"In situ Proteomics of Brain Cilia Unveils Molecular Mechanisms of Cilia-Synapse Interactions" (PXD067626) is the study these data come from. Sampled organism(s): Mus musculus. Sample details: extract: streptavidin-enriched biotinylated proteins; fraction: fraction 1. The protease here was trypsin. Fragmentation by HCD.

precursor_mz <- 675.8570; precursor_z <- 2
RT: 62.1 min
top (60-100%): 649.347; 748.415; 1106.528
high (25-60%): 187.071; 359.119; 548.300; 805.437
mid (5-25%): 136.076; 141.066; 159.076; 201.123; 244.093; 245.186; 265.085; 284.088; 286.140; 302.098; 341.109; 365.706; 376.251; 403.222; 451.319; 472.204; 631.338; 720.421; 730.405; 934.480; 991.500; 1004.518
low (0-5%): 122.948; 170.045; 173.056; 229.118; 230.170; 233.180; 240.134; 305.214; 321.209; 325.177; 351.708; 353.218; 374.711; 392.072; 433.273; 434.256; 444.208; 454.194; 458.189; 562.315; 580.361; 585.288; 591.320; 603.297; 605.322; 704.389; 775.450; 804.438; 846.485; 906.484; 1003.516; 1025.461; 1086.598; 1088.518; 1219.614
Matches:
  (+304.21)-AGDTVGEGDLL	99%
Modifications: a TMTpro tag on the N-terminus
Calculated mass: 1349.6999 Da
Precursor mass error: -0.3 ppm
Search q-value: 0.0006
Organism: Mus musculus
Observed mass: 1349.699 Da
Termini: one end was not made by the enzyme
Residues whose order the peaks leave open: none
Interpreted peaks: internal GE-CO 159.08 | internal GD 173.06 | internal GE 187.07 | internal TV 201.12 | internal DL 229.12 | internal GEG 244.09 | y2 245.19 | internal EGD-H2O 284.09 | internal VGE 286.14 | internal EGD 302.10 | whole tag 305.21 | internal GEGD 359.12 | b1 376.25 | b2 433.27 | b3 548.30 | y6-H2O 585.29 | y6 603.30 | b4-H2O 631.34 | b4 649.35 | a5 720.42 | b5-H2O 730.41 | b5 748.42 | b6 805.44 | a7 906.48 | b7 934.48 | b8 991.50 | b9-H2O 1088.52 | b9 1106.53 | b10 1219.61